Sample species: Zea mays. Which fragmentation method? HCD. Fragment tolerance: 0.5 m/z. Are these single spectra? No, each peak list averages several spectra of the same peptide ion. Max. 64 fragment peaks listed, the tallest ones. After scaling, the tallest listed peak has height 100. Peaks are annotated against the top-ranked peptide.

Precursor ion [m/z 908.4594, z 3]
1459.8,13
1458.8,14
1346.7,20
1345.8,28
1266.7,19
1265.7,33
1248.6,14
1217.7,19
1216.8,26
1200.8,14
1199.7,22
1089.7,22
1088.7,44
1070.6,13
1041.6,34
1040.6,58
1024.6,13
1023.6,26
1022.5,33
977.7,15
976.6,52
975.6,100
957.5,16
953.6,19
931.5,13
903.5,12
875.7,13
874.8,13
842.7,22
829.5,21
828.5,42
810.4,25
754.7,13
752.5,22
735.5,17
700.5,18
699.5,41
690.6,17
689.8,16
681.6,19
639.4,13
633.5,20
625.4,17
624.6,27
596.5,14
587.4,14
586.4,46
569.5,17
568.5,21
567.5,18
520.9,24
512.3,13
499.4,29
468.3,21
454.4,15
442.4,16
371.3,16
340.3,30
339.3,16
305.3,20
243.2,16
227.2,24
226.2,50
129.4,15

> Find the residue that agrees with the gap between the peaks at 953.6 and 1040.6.
The step is 87.0; serine (S) has residue mass 87.0 and matches it.

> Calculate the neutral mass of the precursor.
It comes to 2722.356 Da, via (m/z − 1.00728) × 3.

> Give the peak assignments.
  305.3 y3
  340.3 b3
  442.4 y4
  499.4 y5
  520.9 b10^2+
  567.5 b5
  586.4 y6
  587.4 y6 iso1
  596.5 a6
  624.6 b12-H2O^2+ or b6
  633.5 b12^2+
  699.5 y7
  700.5 y7 iso1
  735.5 b7-NH3
  752.5 b7
  754.7 b14^2+
  828.5 y8
  829.5 y8 iso1
  842.7 y15^2+
  953.6 b9
  957.5 y9-H2O
  975.6 y9
  976.6 y9 iso1
  1022.5 b10-H2O
  1040.6 b10
  1041.6 b10 iso1
  1088.7 y10
  1089.7 y10 iso1
  1199.7 y11-NH3
  1200.8 y11-NH3 iso1
  1216.8 y11
  1217.7 y11 iso1
  1265.7 b12
  1266.7 b12 iso1
  1345.8 y12
  1346.7 y12 iso1
  1458.8 y13
  1459.8 y13 iso1

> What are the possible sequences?
  IPELNGQSNSPQLEQLFELSGHTGK: probable, 95%

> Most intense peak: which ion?
That peak, m/z 975.6, is y9: the last 9 residues (FELSGHTGK), charge 1+.

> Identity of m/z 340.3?
The peak at m/z 340.3 is b3: the first 3 residues (IPE), charge 1+.